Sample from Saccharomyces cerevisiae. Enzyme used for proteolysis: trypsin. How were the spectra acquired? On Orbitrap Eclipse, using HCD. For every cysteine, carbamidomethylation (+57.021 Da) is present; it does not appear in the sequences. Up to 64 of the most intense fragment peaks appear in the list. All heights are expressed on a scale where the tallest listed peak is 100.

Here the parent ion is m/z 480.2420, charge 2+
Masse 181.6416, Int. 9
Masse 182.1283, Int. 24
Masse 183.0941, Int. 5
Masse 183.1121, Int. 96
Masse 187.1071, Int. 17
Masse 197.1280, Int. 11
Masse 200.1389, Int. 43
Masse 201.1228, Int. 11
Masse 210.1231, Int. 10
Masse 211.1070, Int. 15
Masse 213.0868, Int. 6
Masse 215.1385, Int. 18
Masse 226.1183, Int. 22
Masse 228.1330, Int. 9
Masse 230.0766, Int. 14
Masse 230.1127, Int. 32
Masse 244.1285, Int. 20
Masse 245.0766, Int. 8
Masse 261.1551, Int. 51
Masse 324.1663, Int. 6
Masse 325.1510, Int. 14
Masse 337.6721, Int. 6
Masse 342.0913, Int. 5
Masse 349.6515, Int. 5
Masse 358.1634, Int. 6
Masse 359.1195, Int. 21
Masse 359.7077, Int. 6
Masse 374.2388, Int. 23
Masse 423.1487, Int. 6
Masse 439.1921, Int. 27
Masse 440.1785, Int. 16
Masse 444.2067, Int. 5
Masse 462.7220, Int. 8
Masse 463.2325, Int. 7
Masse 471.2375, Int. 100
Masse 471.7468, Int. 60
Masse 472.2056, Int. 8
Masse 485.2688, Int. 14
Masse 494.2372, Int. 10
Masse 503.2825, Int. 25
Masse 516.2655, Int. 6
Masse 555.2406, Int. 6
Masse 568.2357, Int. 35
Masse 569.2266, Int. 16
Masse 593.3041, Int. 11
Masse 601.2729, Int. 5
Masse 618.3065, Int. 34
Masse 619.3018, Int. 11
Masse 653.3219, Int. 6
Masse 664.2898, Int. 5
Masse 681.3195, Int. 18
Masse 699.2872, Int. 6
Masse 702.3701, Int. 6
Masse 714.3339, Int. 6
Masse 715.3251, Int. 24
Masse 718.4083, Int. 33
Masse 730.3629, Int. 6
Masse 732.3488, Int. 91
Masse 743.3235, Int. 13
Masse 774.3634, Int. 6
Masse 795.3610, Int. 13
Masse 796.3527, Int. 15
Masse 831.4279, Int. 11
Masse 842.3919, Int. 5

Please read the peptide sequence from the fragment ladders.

Precursor record: m/z 480.2420 | charge 2+ | neutral mass 958.469 Da.

y ladder, read from the C-terminal end, beginning with water plus a proton (19.018):
y2 261.1551: +242.1373 = possibly E + L/I, or K + N
y3 374.2388: +113.0837 = L/I
y4 503.2825: +129.0437 = E
y5 618.3065: +115.0240 = D
y6 732.3488: +114.0423 = N
y7 831.4279: +99.0791 = V
Gap between the last y ion and the whole peptide (MH+): 128.05 = Q

Combined: QVNDEL[242.1373 Da]. These steps give only the mass of each gap. Leu and Ile weigh the same, so both are written L.

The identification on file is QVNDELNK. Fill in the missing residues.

- NK: calculated 242.138, observed 242.1373
Whole peptide: calculated 958.472 Da, measured 958.469.

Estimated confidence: 99%
Ion assignments: 200.14 (a2) | 210.12 (b2-H2O) | 211.11 (b2-NH3) | 228.13 (b2) | 230.08 (ND internal) | 244.13 (y2-NH3) | 245.08 (DE internal) | 261.16 (y2) | 324.17 (b3-H2O) | 325.15 (b3-NH3) | 358.16 (y6-NH3^2) | 359.12 (NDE internal) | 374.24 (y3) | 439.19 (b4-H2O) | 440.18 (b4-NH3) | 471.24 (precursor-H2O^2) | 472.21 (NDEL internal) | 485.27 (y4-H2O) | 503.28 (y4) | 568.24 (b5-H2O) | 569.23 (b5-NH3) | 601.27 (y5-NH3) | 618.31 (y5) | 681.32 (b6-H2O) | 714.33 (y6-H2O) | 715.33 (y6-NH3) | 732.35 (y6) | 795.36 (b7-H2O) | 796.35 (b7-NH3) | 831.43 (y7)